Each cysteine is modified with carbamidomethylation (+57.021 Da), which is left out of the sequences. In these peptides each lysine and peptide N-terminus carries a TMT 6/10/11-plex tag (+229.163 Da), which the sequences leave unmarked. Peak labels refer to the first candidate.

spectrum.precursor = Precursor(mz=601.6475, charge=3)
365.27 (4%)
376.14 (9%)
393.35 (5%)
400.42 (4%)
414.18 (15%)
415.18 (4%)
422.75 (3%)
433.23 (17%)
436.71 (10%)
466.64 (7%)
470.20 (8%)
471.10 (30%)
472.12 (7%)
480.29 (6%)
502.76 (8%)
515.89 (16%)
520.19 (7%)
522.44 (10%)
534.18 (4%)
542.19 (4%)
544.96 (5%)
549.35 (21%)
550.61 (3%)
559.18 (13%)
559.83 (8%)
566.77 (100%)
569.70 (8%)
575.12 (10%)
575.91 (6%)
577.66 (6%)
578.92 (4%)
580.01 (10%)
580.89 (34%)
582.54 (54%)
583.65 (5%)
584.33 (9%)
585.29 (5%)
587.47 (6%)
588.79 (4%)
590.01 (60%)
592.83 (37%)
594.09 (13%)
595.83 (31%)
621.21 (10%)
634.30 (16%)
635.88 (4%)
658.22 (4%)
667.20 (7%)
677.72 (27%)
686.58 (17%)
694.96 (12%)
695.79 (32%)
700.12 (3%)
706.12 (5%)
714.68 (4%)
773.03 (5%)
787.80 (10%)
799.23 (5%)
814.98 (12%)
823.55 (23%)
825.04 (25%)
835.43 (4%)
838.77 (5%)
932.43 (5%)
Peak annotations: y4 at 414.18, y5 at 471.10, y9++ at 422.75, y10++ at 502.76, b7++ at 515.89, b8++ at 559.18, b11++ at 695.79, b14++ at 814.98, prec-H2O+++ at 595.83, y4 13C at 415.18, y5 13C at 472.12
Proposed sequence: VLEEVCASSQGPAAR - 0.90
Calculated monoisotopic mass: 1801.9195 Da
Precursor error: +0.6 ppm
Source protein: RRP12-like protein (Rrp12, Q6P5B0)
Residues: 795-809

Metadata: Taxon: Mus musculus. The peptides come from proteins digested with trypsin. Spectra were acquired by CID fragmentation. Low-resolution MS/MS; allow 0.5 m/z on fragment masses.